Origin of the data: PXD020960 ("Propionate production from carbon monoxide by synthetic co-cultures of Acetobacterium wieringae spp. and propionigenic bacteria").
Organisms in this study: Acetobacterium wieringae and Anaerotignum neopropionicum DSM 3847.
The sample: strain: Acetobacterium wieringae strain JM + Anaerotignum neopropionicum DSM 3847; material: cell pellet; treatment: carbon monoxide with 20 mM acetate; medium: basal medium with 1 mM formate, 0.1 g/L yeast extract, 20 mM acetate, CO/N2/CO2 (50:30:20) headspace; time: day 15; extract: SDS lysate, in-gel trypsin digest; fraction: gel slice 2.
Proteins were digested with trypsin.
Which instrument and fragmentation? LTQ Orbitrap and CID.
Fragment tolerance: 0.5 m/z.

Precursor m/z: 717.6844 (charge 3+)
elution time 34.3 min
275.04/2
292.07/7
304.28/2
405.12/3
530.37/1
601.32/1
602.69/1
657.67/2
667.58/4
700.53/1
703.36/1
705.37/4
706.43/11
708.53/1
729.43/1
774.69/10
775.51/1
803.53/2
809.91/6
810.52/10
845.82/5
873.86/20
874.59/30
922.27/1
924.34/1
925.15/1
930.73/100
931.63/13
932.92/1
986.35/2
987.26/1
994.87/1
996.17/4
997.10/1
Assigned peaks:
* 667.58 = y11^2
* 774.69 = y13^2 +VD
* 809.91 = y14^2 +A
* 845.82 = y15^2 +A
* 873.86 = y16^2 +G
* 930.73 = y17^2 +L
* 292.07 = b2 +YQ
* 405.12 = b3 +L
Top hit: YQLGAAVDFDNIDKAPEER (secure, 99%)
Modifications: none; Calculated mass: 2150.0280 Da; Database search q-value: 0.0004; Protein: Elongation factor Tu (tuf, A0A136WDQ3); Position in protein: 40-58; Taxon: Anaerotignum neopropionicum; Order not fixed by the main ion series: Y1-Q2, V7-D8, F9-R19